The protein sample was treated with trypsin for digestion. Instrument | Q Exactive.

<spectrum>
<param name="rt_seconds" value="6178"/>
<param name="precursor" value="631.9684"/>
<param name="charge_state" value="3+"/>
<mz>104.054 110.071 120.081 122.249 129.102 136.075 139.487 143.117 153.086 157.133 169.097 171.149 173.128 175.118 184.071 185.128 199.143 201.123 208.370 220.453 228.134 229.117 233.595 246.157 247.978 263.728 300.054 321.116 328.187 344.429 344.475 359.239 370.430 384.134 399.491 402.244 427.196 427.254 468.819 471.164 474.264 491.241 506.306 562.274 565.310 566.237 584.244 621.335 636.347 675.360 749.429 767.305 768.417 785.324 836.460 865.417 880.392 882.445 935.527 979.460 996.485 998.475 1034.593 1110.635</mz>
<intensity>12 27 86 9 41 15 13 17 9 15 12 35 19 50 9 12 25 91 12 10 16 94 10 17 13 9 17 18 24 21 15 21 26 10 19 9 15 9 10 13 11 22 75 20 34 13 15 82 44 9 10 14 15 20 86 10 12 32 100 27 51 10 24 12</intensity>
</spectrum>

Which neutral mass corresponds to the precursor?
Mass (neutral) 1892.883 Da, computed as (m/z − 1.00728) × 3.

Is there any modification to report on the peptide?
No modification to report.

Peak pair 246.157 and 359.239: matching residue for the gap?
That is a gap of 113.082, so it matches leucine or isoleucine (L/I) (residue mass 113.084).

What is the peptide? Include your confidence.
MDHSLNSLNNFDFLAR, 99%

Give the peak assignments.
* 104.05 = immonium M
* 110.07 = immonium H
* 120.08 = immonium F
* 175.12 = y1
* 246.16 = y2
* 359.24 = y3
* 384.13 = b3
* 471.16 = b4
* 506.31 = y4
* 566.24 = b5-H2O
* 584.24 = b5
* 621.34 = y5
* 767.31 = b7-H2O
* 785.32 = b7
* 865.42 = y7-NH3
* 880.39 = b8-H2O
* 882.45 = y7
* 979.46 = y8-NH3
* 996.49 = y8
Probably co-isolated: DLVVSLAYQVR/2 at m/z 631.86, with b2 229.12, b3 328.19, y3 402.24, b4 427.25, y4 565.31, y5 636.35, y6 749.43, y7 836.46, y8 935.53, y9 1034.59